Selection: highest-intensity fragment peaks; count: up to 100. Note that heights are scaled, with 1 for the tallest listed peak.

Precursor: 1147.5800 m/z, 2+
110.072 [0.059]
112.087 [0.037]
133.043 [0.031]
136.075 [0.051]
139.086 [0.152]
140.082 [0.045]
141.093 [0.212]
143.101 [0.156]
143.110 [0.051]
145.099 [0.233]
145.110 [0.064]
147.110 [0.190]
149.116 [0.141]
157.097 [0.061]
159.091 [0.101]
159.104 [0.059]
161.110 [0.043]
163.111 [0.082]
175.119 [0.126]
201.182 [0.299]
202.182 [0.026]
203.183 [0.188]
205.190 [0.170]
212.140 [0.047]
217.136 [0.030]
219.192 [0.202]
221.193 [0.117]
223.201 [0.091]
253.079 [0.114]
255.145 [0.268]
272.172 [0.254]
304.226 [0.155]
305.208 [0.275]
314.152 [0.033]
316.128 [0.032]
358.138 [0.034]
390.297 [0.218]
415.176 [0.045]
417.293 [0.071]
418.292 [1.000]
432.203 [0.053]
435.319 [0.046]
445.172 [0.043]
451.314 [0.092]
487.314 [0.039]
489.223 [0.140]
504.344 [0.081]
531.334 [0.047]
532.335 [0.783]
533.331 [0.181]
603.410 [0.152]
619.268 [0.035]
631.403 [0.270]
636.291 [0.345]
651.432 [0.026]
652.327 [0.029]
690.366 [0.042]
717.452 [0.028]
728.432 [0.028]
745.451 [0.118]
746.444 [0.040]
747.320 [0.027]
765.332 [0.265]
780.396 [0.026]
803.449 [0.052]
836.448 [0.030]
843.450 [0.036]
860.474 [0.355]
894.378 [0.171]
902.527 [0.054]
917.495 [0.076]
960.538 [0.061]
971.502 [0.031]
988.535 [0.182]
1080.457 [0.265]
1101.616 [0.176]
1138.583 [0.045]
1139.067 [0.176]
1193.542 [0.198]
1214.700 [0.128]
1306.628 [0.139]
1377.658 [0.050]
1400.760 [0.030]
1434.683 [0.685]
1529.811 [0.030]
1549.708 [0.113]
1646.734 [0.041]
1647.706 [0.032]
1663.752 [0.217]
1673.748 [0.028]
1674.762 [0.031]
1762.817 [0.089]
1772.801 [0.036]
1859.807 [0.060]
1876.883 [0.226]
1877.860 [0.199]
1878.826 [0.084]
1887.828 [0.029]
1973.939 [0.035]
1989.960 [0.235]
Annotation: 418.292 b1, 532.335 b2, 1434.683 y12, 860.474 b5, 636.291 y5, 631.403 b3, 255.145 y2-NH3, 765.332 y6, 1080.457 y8, 272.172 y2, 1876.883 y16, 390.297 a1, 1663.752 y14, 1193.542 y9, 988.535 b7, 1139.067 precursor-NH3 2+, 1101.616 b8, 894.378 y7, 603.410 a3, 489.223 y4, 1306.628 y10, 1214.700 b9, 175.119 y1, 745.451 b4, 1549.708 y13, 159.091 imm. W, 1762.817 y15, 504.344 a2, 917.495 b6, 960.538 a7, 1859.807 y16-NH3, 432.203 y3, 1377.658 y11, 1138.583 precursor-H2O 2+, 415.176 y3-NH3, 445.172 internal WEE, 1646.734 y14-NH3, 112.087 imm. R-NH3, 843.450 b5-NH3, 619.268 y5-NH3, 358.138 internal NDGA, 316.128 internal WE, 971.502 b7-NH3, 133.043 imm. C(cam), 1529.811 b11, 1400.760 b10, 717.452 a4, 728.432 b4-NH3, 747.320 y6-H2O
Sequence: [+304.2054]-LNVNDGALLWEEFGC[+57.0215]PR, 99%
Molecular formula: C95[13C]7H156N27[15N]O30S
Mass error: -0.6 ppm
Explained intensity: 63%
Residues whose order the peaks leave open: none

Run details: Organism: Penaeus vannamei. Sample details: material: hepatopancreas; treatment: white spot syndrome virus infection; time: 12 h post infection. The proteins underwent trypsin digestion. Mass spectrometer: Q Exactive HF.